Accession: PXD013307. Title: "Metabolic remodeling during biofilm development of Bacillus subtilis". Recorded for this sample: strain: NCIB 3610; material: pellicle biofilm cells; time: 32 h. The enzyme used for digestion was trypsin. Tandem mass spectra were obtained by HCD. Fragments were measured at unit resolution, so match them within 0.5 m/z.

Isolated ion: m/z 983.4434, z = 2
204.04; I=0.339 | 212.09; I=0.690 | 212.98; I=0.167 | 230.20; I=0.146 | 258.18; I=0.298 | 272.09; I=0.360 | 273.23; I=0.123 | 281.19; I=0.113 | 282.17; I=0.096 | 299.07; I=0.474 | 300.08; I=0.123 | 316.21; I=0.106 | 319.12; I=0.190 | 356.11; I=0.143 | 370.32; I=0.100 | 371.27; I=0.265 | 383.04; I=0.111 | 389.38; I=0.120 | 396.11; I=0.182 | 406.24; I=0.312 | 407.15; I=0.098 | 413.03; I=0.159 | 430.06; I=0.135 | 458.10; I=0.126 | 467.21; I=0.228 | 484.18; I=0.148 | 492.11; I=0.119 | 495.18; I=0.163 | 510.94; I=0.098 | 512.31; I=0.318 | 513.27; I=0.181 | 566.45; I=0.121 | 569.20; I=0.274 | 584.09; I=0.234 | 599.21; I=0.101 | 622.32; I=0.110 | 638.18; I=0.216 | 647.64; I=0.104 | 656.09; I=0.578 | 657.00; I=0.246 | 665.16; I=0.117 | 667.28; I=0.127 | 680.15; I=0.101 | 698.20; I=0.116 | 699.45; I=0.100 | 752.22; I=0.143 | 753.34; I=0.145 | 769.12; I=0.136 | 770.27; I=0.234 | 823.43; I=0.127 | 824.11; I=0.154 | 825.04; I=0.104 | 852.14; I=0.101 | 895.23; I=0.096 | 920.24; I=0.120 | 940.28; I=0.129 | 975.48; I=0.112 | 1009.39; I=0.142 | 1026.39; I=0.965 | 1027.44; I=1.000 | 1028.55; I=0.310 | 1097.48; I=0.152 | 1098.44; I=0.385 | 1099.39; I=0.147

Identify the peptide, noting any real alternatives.
GNPNSGGVWAPC[Carbamidomethyl]LSYSDGK, confident, 99%

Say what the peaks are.
204.04	y2
319.12	y3
383.04	b4
406.24	y4
407.15	y4 isotope
569.20	y5
584.09	b7
638.18	y6-H2O
656.09	y6
657.00	y6 isotope
665.16	b8-H2O
940.28	b10
1009.39	y9-NH3 or a11
1026.39	y9
1097.48	y10

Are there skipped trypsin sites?
It has none.

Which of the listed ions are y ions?
y2, y3, y4, y5, y6, y9 and y10.

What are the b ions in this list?
b4, b7 and b10.